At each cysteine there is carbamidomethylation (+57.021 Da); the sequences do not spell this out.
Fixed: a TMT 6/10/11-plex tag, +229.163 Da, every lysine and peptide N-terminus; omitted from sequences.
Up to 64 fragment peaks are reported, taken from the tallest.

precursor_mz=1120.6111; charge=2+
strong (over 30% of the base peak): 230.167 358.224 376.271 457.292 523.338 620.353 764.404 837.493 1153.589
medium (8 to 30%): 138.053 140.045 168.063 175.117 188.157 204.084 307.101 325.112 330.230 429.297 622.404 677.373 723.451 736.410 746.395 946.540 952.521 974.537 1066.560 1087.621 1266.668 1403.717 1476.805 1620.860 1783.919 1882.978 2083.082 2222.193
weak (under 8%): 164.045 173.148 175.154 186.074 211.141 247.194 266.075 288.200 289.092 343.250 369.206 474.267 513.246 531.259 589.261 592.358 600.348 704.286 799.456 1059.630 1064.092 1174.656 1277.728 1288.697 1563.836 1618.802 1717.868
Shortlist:
1. QVYGSPLISNDNTVFK (99%)
Modified residues: only the fixed ones
Molecular formula: C96[13C]8H164N22[15N]2O30
Calculated mass: 2239.2254 Da
Precursor mass error: -7.9 ppm
Intensity explained: 81%
Bonds covered: 14 of 15
Source protein: Dolichyl-diphosphooligosaccharide--protein glycosyltransferase subunit 2 (NEMVEDRAFT_v1g245416, A7SI16)
Precursor neutral mass: 2239.208 Da
Termini: one end was not made by the enzyme
Order taken from the database: P6-L7
Fragment matches: internal PL at 211.14; whole tag at 230.17; a1 at 330.23; b1 at 358.22; y1 at 376.27; a2 at 429.30; b2 at 457.29; y2 at 523.34; a3 at 592.36; b3 at 620.35; y3 at 622.40; b4 at 677.37; y4 at 723.45; a5 at 736.41; b5-H2O at 746.40; b5 at 764.40; y5 at 837.49; a7 at 946.54; y6 at 952.52; b7 at 974.54; a8 at 1059.63; y7 at 1066.56; b8 at 1087.62; y8 at 1153.59; b9 at 1174.66; y9 at 1266.67; b10 at 1288.70; b11 at 1403.72; y11 at 1476.81; y12 at 1563.84; b13 at 1618.80; y13 at 1620.86; b14 at 1717.87; y14 at 1783.92; y15 at 1882.98

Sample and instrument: Taxonomy: Nematostella vectensis. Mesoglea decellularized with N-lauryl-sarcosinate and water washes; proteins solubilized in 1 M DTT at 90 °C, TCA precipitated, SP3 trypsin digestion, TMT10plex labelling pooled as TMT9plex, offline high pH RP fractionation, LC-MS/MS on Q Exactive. Recorded for this sample: material: decellularized mesoglea (extracellular matrix). Digested with trypsin. The spectra were recorded on Q Exactive.